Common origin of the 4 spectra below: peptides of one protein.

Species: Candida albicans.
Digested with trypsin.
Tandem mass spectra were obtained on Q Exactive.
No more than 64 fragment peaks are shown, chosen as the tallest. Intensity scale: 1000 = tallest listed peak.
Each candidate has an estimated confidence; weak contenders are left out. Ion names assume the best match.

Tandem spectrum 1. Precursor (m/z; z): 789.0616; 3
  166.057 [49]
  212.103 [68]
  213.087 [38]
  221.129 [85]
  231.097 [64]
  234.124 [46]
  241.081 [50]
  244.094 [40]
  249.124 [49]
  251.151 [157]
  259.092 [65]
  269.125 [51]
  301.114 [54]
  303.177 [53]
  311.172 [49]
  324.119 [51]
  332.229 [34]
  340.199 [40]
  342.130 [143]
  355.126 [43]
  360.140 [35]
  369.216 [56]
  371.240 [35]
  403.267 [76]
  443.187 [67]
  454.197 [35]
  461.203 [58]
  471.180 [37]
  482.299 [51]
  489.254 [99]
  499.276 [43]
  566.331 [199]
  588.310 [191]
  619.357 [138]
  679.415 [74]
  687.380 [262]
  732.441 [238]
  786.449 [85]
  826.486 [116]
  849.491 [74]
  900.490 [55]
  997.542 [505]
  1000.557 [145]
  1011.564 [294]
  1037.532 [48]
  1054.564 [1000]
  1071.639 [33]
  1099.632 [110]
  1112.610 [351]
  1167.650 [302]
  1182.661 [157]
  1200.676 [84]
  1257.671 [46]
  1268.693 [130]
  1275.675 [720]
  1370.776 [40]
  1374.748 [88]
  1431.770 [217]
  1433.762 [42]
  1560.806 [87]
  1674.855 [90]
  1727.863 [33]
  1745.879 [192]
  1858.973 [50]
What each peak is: 1275.675 -> y11, 1112.610 -> y10, 1011.564 -> y9, 1431.770 -> y13, 566.331 -> y5, 1745.879 -> y16, 342.130 -> b3-H2O, 826.486 -> y7, 1674.855 -> y15, 1374.748 -> y12, 1560.806 -> y14, 403.267 -> y4, 679.415 -> y6, 259.092 -> b2, 231.097 -> a2, 301.114 -> internal NEG, 241.081 -> b2-H2O, 1858.973 -> y17, 1257.671 -> y11-H2O, 360.140 -> b3, 332.229 -> y3, 1727.863 -> y16-H2O
Candidates:
1. EETFIANEGVYTGQFIYAGKK (99%)
Likely interfering peptide: IHPSALIGPNVTIGPNVVVGEGAR (3+), giving 251.151 -> b2, 303.177 -> y3, 588.310 -> y6, 619.357 -> b6, 687.380 -> y7, 732.441 -> b7, 786.449 -> y8, 900.490 -> y9, 997.542 -> y10, 1000.557 -> b10, 1054.564 -> y11, 1099.632 -> b11, 1167.650 -> y12, 1200.676 -> b12, 1268.693 -> y13, 1370.776 -> b14

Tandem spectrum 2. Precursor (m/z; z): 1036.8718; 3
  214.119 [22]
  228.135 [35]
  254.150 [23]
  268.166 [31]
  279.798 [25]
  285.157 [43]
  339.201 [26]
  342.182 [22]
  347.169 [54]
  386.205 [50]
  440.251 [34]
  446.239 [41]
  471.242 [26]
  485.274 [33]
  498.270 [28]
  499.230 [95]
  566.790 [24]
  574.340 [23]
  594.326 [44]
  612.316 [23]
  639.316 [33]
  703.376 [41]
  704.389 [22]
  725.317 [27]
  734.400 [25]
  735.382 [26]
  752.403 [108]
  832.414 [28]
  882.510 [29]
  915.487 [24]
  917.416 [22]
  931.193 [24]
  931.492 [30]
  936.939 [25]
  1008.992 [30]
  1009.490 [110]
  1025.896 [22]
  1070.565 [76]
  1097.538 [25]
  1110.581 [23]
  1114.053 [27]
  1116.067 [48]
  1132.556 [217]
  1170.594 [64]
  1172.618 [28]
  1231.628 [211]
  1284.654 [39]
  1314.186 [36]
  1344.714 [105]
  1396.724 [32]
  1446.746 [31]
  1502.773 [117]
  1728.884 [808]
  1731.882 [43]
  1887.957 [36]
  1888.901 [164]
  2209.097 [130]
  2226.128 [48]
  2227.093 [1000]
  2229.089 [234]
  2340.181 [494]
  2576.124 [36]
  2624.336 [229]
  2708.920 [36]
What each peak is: 2227.093 -> y21, 1728.884 -> y16, 2340.181 -> y22, 2624.336 -> y25, 1132.556 -> y10, 1231.628 -> y11, 1888.901 -> y17, 2209.097 -> y21-H2O, 1502.773 -> y14, 752.403 -> b8-NH3, 1344.714 -> y12, 1170.594 -> y22²⁺, 347.169 -> y3, 386.205 -> b4, 285.157 -> internal GNI, 446.239 -> y4, 703.376 -> y6, 228.135 -> internal LN, 639.316 -> b7-NH3, 485.274 -> b5, 268.166 -> internal PLG, 1008.992 -> y19²⁺, 931.492 -> y8, 882.510 -> b9, 832.414 -> y7, 1114.053 -> y21²⁺, 339.201 -> internal PLGA, 566.790 -> y10²⁺, 254.150 -> b3-H2O, 574.340 -> y5, 214.119 -> internal NV
Candidates:
1. ASLNVGNILPLGAC[Carbamidomethyl]PEGTIVSNVEEKVGDR (99%)

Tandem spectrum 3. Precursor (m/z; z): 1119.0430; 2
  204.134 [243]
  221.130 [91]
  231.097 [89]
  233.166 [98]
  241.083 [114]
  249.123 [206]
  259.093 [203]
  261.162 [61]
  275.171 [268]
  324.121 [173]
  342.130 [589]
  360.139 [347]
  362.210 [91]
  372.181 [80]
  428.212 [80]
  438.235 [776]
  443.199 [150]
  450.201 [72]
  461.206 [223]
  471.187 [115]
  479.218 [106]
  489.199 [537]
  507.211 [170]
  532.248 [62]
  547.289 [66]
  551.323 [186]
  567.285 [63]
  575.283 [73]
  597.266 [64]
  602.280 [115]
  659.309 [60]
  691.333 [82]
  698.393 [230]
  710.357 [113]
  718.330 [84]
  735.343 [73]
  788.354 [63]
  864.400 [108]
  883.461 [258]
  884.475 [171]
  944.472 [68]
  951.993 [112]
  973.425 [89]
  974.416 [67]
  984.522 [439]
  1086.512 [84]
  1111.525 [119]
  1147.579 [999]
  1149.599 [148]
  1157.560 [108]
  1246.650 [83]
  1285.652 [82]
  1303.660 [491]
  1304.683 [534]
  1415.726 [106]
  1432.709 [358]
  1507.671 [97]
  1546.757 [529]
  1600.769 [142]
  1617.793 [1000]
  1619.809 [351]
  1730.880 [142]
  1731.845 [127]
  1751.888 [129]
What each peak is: 1617.793 -> y15, 1147.579 -> y10, 438.235 -> y4, 342.130 -> b3-H2O, 489.199 -> b4-H2O, 1546.757 -> y14, 1303.660 -> y12, 984.522 -> y9, 1432.709 -> y13, 360.139 -> b3, 275.171 -> y3, 883.461 -> y8, 204.134 -> y2, 698.393 -> y6, 249.123 -> internal TF, 259.093 -> b2, 551.323 -> y5, 507.211 -> b4, 1730.880 -> y16, 1600.769 -> y15-NH3, 602.280 -> b5-H2O, 241.083 -> b2-H2O, 479.218 -> a4, 233.166 -> internal FI-CO, 362.210 -> internal TFI, 221.130 -> internal TF-CO, 973.425 -> b9-H2O, 231.097 -> a2, 1246.650 -> y11, 1285.652 -> y12-H2O, 691.333 -> b6, 428.212 -> internal IANE, 450.201 -> internal YTGQ, 974.416 -> b9-NH3, 788.354 -> b7-NH3, 261.162 -> internal FI
Candidates:
1. EETFIANEGVYTGQFIYAGK (99%)

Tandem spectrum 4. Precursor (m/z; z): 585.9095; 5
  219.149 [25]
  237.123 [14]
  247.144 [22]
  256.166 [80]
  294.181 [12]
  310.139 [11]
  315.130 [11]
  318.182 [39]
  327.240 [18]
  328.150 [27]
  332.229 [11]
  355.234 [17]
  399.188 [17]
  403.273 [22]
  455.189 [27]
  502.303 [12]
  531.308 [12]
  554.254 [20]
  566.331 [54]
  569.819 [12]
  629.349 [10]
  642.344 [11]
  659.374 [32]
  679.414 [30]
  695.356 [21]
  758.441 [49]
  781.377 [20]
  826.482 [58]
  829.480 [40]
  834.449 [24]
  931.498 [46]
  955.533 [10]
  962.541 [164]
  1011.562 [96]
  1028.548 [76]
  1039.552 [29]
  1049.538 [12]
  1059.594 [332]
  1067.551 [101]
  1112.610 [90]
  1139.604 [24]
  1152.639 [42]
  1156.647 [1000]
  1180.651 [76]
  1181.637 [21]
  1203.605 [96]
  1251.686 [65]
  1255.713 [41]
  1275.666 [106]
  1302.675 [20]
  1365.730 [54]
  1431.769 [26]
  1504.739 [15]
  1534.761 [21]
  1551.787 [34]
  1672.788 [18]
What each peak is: 1275.666 -> y11, 1067.551 -> b8, 1011.562 -> y9, 1112.610 -> y10, 1180.651 -> b9, 1251.686 -> b10, 826.482 -> y7, 1365.730 -> b11, 566.331 -> y5, 1152.639 -> a9, 1551.787 -> b13, 679.414 -> y6, 1039.552 -> a8, 1431.769 -> y13, 403.273 -> y4, 1534.761 -> b13-NH3, 1049.538 -> b8-H2O, 315.130 -> internal ANE, 332.229 -> y3
Candidates:
1. YKLREETFIANEGVYTGQFIYAGKK (99%)
Likely interfering peptide: ALAVFVPPPSLQAYRK (3+), giving 256.166 -> b3, 355.234 -> b4, 502.303 -> b5, 962.541 -> y8, 1059.594 -> y9, 1156.647 -> y10, 1255.713 -> y11

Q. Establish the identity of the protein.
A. Large ribosomal subunit protein uL2 (RPL2, A0A1D8PF08).

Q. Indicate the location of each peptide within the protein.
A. YKLREETFIANEGVYTGQFIYAGKK (69-93), EETFIANEGVYTGQFIYAGK (73-92), EETFIANEGVYTGQFIYAGKK (73-93), ASLNVGNILPLGACPEGTIVSNVEEKVGDR (94-123).

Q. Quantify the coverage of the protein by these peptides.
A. 22% coverage, from 55 of 254 residues.